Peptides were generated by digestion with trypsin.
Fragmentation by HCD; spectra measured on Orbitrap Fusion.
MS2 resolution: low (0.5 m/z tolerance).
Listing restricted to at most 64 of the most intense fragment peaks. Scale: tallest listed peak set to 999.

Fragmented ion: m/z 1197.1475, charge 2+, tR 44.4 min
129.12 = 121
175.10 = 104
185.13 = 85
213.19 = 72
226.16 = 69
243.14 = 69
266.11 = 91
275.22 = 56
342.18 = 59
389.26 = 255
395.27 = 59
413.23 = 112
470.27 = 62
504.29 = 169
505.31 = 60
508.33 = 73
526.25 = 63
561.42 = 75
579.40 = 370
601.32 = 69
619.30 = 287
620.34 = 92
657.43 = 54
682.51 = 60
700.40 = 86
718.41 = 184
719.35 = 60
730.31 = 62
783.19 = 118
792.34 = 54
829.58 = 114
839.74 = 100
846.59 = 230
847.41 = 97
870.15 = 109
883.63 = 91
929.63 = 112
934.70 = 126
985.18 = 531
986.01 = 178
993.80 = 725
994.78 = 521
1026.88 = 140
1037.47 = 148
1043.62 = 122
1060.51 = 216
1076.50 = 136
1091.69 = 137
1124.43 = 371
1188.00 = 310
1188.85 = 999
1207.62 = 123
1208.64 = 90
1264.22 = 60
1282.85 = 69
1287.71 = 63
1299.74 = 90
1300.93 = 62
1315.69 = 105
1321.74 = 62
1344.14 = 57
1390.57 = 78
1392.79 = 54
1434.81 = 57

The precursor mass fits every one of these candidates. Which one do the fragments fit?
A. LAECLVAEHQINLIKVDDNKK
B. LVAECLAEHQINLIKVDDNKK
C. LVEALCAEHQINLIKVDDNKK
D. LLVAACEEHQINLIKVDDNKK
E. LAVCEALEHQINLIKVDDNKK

C. Series b and y, matched ions: 17 for A, 18 for B, 21 for C, 16 for D and 17 for E.

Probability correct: 0.99
What each peak is:
  1124.43 b20²⁺
  1188.00 precursor-H2O²⁺
  619.30 y5
  389.26 y3
  846.59 y7
  718.41 y6
  504.29 y4
  1026.88 y18²⁺
  1076.50 b10-H2O
  934.70 y16²⁺
  1207.62 b11
  129.12 y1-H2O
  783.19 y13²⁺
  413.23 b4
  847.41 y7+i
  620.34 y5+i
  1208.64 b11+i
  1299.74 y11
  700.40 b7
  185.13 a2
  508.33 b5-H2O
  213.19 b2
  1282.85 y11-NH3
  526.25 b5
  1321.74 b12
  1300.93 y11+i
  682.51 b7-H2O
  505.31 y4+i
  719.35 y6+i
  342.18 b3
  395.27 b4-H2O
  1434.81 b13
  275.22 y2